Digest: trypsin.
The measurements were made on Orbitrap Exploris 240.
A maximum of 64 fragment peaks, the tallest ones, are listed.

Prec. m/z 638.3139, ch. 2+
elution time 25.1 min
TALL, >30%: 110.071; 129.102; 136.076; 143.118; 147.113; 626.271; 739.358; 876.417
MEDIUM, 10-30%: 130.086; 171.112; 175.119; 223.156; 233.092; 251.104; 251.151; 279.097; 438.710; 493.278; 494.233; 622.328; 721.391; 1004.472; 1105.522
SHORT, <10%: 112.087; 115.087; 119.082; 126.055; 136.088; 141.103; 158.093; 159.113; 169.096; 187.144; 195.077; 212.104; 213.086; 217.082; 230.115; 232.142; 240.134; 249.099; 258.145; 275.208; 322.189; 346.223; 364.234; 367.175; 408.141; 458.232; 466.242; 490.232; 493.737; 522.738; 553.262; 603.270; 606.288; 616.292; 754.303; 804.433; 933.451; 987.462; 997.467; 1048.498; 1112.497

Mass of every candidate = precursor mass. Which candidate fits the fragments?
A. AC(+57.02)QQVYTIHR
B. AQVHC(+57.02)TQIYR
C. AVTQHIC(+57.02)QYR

C fits best. How many b and y ions match? 1 for A, 1 for B and 10 for C.

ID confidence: 99%
Marked peaks:
110.071 → imm H
112.087 → imm R-NH3
136.076 → imm Y
143.118 → a2
158.093 → y1-NH3
171.112 → b2
175.119 → y1
212.104 → internal TQ-H2O
223.156 → internal HI-CO
230.115 → internal TQ
251.151 → internal HI
367.175 → internal TQH
438.710 → y6++
466.242 → y3
494.233 → y7-NH3++
553.262 → y8++
626.271 → y4
739.358 → y5
876.417 → y6
1004.472 → y7
1105.522 → y8
Likely also present: YDEM(+15.99)VESMKK/2 at m/z 638.28, with y1 147.113, y2 275.208, b2 279.097, b3 408.141, y4 493.278, y6 721.391, y8 997.467, y9 1112.497